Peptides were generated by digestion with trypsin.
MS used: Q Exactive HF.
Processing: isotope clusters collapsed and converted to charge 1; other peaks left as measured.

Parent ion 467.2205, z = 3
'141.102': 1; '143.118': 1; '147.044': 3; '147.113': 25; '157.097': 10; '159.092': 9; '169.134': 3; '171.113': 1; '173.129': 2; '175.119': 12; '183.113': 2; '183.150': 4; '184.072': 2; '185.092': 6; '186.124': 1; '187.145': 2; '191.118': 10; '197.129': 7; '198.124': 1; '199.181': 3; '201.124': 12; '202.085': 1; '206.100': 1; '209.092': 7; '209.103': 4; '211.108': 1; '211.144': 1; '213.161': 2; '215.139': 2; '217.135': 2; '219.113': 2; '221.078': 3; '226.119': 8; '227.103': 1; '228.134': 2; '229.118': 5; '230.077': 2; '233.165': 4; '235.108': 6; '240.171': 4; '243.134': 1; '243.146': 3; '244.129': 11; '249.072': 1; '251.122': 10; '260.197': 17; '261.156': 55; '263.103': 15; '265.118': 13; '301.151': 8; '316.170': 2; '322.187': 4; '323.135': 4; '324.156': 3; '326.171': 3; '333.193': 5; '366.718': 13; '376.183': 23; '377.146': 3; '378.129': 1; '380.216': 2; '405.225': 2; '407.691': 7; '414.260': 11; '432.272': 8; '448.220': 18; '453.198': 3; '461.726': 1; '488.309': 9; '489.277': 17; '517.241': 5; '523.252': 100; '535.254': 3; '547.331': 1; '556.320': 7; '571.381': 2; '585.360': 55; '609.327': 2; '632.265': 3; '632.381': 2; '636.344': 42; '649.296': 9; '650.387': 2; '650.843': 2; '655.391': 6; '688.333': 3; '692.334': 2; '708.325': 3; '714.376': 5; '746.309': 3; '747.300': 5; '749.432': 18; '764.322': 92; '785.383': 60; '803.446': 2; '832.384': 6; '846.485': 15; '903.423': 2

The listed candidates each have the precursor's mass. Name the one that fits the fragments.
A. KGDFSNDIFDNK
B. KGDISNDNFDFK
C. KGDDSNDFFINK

KGDFSNDIFDNK, candidate A. How many b and y ions match? 10 for A, 3 for B and 4 for C.

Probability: 99%
Ions assigned:
y1 +K: 147.113
y2 +N: 261.156
y3 +D: 376.183
y4 +F: 523.252
b2 +KG: 186.124
b3 +D: 301.151
b4 +F: 448.220
b5 +S: 535.254
b6 +N: 649.296
b7 +D: 764.322
y2-18: 243.146
y2-17: 244.129
b5-18: 517.241
b6-17: 632.265
b7-18: 746.309
b7-17: 747.300
internal-DI-28: 201.124
internal-DI: 229.118
internal-ND: 230.077
internal-FS: 235.108
internal-DF: 263.103
internal-FDN: 377.146